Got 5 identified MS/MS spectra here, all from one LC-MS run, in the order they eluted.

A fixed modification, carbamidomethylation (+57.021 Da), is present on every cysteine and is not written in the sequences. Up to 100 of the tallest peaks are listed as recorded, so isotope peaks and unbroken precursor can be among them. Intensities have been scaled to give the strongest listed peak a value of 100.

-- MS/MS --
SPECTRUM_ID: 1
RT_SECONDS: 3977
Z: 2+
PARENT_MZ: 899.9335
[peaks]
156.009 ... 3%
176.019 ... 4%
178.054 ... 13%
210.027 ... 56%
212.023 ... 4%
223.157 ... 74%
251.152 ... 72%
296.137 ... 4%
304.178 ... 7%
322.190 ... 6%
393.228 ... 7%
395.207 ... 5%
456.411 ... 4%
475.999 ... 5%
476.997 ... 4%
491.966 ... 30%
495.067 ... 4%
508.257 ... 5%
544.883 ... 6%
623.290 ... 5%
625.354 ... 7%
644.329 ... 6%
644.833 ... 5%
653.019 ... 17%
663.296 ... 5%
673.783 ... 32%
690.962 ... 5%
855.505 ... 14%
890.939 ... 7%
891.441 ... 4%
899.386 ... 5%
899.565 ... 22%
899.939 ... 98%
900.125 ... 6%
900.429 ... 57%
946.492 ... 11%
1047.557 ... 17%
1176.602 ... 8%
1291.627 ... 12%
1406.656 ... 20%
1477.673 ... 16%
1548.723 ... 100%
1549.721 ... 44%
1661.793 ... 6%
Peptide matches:
1) HIAADDETTASLGEAAAR - strong
Theoretical neutral mass: 1797.8493 Da; Mass error: +1.7 ppm; Intensity explained: 62%; Residues the ladder does not order: T9-R18
Ions assigned:
223.157,a2
251.152,b2
304.178,b3-H2O
322.190,b3
393.228,b4
508.257,b5
623.290,b6
890.939,p-H2O 2+
891.441,p-H2O 2+ isotope
899.939,p 2+
946.492,y10
1047.557,y11
1176.602,y12
1291.627,y13
1406.656,y14
1477.673,y15
1548.723,y16
1549.721,y16 isotope
1661.793,y17

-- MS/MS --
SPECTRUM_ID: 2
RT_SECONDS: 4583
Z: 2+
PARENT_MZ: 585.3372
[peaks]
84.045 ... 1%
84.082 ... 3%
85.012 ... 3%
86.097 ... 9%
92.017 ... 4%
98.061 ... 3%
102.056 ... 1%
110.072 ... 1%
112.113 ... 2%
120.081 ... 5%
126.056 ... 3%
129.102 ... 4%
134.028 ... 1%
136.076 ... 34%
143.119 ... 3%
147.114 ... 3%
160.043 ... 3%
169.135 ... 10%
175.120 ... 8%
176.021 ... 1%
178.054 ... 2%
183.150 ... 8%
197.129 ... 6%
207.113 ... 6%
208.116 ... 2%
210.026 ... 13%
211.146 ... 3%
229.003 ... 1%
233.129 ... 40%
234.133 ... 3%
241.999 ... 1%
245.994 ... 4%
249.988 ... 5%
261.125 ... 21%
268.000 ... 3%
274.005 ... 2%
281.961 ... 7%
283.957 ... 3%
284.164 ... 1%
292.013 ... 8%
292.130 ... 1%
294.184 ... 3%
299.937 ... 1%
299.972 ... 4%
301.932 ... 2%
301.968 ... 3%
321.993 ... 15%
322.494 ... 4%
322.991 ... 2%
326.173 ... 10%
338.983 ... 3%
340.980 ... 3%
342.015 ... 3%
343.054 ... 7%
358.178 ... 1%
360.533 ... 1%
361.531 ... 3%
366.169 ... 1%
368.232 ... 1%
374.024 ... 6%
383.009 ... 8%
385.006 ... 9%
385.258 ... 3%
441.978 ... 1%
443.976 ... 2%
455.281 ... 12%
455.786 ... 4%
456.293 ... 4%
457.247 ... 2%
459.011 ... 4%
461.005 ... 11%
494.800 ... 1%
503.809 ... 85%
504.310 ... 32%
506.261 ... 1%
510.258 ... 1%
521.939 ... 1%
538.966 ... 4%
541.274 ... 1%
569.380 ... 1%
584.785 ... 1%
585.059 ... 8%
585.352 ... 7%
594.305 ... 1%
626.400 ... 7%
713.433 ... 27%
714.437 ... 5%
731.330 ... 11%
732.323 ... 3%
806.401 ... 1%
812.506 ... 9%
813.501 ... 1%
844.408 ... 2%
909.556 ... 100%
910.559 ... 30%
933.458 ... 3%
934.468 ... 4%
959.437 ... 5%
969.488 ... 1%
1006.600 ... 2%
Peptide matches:
1) YPPVSGIAPLR - very strong
Theoretical neutral mass: 1168.6604 Da; Mass error: -0.5 ppm; Intensity explained: 64%; Residues the ladder does not order: P9-L10
Ions assigned:
86.097,imm. L/I
136.076,imm. Y
169.135,PV-CO internal
175.120,y1
183.150,PL-CO internal
197.129,PV internal
211.146,PL internal
233.129,a2
234.133,a2 isotope
261.125,b2
284.164,PVS internal
294.184,PPV internal
358.178,b3
368.232,y3-NH3
385.258,y3
455.281,y9 2+
455.786,y9 2+ isotope
456.293,y4
457.247,b4
494.800,y10-H2O 2+
503.809,y10 2+
504.310,y10 2+ isotope
569.380,y5
626.400,y6
713.433,y7
714.437,y7 isotope
812.506,y8
909.556,y9
910.559,y9 isotope
1006.600,y10

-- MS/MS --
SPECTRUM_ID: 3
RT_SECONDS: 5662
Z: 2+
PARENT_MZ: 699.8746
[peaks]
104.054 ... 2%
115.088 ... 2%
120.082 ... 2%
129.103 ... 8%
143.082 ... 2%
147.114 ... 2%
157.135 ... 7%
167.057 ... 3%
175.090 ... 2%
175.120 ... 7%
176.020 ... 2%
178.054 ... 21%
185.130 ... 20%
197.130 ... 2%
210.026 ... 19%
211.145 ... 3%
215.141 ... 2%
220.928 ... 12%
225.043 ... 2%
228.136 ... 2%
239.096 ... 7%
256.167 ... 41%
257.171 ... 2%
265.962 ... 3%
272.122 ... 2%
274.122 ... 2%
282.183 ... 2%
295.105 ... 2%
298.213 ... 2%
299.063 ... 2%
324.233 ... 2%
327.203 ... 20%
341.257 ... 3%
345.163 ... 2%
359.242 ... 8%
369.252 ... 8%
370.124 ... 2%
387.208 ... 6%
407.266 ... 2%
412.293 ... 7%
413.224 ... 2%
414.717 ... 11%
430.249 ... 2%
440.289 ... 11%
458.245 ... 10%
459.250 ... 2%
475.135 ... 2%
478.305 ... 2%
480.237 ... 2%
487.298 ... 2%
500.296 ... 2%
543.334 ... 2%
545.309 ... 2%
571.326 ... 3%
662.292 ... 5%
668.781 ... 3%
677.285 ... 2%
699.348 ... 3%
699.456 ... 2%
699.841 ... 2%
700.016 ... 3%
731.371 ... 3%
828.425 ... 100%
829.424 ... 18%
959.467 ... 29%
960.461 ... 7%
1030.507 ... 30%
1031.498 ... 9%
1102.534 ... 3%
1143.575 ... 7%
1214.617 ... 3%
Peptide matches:
1) ALALAMPGEADIAR - very strong
Theoretical neutral mass: 1397.7337 Da; Mass error: +0.7 ppm; Intensity explained: 62%; Residues the ladder does not order: A1-L2, G8-E9, A10-D11, I12-A13
Ions assigned:
104.054,imm. M
157.135,a2
175.120,y1
185.130,b2
256.167,b3
257.171,b3 isotope
298.213,LAL internal
341.257,a4
359.242,y3
369.252,b4
387.208,ALAM internal
412.293,a5
413.224,LAMP internal
414.717,y8 2+
440.289,b5
480.237,y9 2+
543.334,a6
545.309,y5
571.326,b6
731.371,y7
828.425,y8
829.424,y8 isotope
959.467,y9
1030.507,y10
1214.617,y12

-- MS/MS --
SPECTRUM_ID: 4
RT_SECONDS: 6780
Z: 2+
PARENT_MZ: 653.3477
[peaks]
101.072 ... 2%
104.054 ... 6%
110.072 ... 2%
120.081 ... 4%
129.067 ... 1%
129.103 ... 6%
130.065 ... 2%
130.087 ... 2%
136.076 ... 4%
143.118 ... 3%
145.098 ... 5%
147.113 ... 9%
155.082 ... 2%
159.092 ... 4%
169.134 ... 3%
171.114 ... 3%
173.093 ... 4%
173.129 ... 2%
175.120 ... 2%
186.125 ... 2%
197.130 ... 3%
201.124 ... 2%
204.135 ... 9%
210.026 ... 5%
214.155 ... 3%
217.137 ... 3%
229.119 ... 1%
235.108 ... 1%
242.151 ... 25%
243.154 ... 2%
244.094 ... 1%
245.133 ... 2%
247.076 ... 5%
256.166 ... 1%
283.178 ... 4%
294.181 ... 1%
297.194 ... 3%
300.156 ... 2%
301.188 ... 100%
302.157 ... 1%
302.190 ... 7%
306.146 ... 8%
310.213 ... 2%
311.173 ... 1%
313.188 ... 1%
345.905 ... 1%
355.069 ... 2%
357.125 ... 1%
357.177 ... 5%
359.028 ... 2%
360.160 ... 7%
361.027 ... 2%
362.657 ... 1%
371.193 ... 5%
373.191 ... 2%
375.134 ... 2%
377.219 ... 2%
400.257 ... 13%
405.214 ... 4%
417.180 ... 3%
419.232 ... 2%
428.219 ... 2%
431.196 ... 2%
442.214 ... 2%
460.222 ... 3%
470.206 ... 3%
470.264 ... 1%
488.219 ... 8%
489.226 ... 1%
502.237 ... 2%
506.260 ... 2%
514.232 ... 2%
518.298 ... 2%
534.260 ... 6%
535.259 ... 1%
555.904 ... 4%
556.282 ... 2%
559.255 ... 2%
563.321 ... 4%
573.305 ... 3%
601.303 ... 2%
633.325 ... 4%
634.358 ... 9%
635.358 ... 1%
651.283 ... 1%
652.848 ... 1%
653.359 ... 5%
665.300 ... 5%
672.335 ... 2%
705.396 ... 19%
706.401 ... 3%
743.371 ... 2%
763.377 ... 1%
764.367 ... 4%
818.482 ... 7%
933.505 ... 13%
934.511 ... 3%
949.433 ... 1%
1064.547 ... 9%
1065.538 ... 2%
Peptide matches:
1) AGIMDIAAYVPGK - very strong
Theoretical neutral mass: 1304.6799 Da; Mass error: +0.8 ppm; Intensity explained: 77%; Residues the ladder does not order: A1-G2
Ions assigned:
101.072,a2
104.054,imm. M
129.067,b2
129.103,y1-H2O
130.087,y1-NH3
136.076,imm. Y
143.118,GI-CO internal
147.113,y1
155.082,PG internal
169.134,VP-CO internal
171.114,GI internal
186.125,y2-H2O
197.130,VP internal
201.124,DI-CO internal
204.135,y2
214.155,a3
217.137,IM-CO internal
229.119,DI internal
235.108,AY internal
242.151,b3
243.154,b3 isotope
245.133,IM internal
247.076,MD internal
256.166,IAA internal
283.178,y3-H2O
300.156,DIA internal
301.188,y3
302.157,GIM internal
302.190,y3 isotope
306.146,AAY internal
360.160,IMD internal
371.193,DIAA internal
373.191,b4
400.257,y4
405.214,AAYV internal
417.180,GIMD internal
419.232,IAAY internal
431.196,MDIA internal
460.222,a5
470.206,b5-H2O
488.219,b5
489.226,b5 isotope
563.321,y5
573.305,a6
601.303,b6
634.358,y6
635.358,y6 isotope
672.335,b7
705.396,y7
706.401,y7 isotope
743.371,b8
818.482,y8
933.505,y9
934.511,y9 isotope
1064.547,y10

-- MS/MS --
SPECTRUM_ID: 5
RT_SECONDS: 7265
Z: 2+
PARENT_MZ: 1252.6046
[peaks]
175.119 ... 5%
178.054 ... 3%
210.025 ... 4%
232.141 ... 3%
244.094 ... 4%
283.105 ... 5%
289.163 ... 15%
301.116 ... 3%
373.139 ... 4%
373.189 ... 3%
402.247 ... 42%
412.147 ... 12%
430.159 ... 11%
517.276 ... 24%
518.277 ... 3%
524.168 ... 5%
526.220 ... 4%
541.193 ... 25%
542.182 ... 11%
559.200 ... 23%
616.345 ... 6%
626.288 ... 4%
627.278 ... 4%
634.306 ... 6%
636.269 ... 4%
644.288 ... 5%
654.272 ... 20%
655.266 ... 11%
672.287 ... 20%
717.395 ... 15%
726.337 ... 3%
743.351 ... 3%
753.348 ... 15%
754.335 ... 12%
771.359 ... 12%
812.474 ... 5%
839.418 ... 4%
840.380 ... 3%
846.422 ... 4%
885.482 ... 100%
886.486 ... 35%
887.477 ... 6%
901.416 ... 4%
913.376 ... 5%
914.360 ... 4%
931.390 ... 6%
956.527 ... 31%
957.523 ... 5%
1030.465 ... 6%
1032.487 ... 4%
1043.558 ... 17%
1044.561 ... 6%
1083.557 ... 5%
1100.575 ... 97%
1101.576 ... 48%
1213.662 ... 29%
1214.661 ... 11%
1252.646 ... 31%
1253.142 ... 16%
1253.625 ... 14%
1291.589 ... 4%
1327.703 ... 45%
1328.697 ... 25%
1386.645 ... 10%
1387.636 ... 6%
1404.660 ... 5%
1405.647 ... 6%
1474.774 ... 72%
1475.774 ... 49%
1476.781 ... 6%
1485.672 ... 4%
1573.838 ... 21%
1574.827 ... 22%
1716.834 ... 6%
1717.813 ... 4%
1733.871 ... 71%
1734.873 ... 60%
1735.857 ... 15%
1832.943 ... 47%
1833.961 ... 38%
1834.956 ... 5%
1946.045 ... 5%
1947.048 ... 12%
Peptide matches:
1) EGNEEIVCVFNLGSAPATVDLGGR - very strong
Theoretical neutral mass: 2503.2013 Da; Mass error: -2.7 ppm; Intensity explained: 85%; Residues the ladder does not order: E1-N3, P16-A17
Ions assigned:
175.119,y1
232.141,y2
244.094,NE internal
283.105,b3-H2O
289.163,y3
301.116,b3
373.139,NEE internal
402.247,y4
412.147,b4-H2O
430.159,b4
517.276,y5
518.277,y5 isotope
541.193,b5-H2O
542.182,b5-NH3
559.200,b5
616.345,y6
644.288,a6
654.272,b6-H2O
655.266,b6-NH3
672.287,b6
717.395,y7
753.348,b7-H2O
754.335,b7-NH3
771.359,b7
885.482,y9
886.486,y9 isotope
913.376,b8-H2O
914.360,b8-NH3
931.390,b8
956.527,y10
957.523,y10 isotope
1030.465,b9
1043.558,y11
1044.561,y11 isotope
1083.557,y12-NH3
1100.575,y12
1101.576,y12 isotope
1213.662,y13
1214.661,y13 isotope
1327.703,y14
1328.697,y14 isotope
1386.645,b12-H2O
1387.636,b12-H2O isotope
1404.660,b12
1474.774,y15
1475.774,y15 isotope
1476.781,y15 2nd isotope
1573.838,y16
1716.834,y17-NH3
1733.871,y17
1734.873,y17 isotope
1832.943,y18
1833.961,y18 isotope
1834.956,y18 2nd isotope
1946.045,y19

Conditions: The proteins underwent trypsin digestion. These spectra were measured on Q Exactive.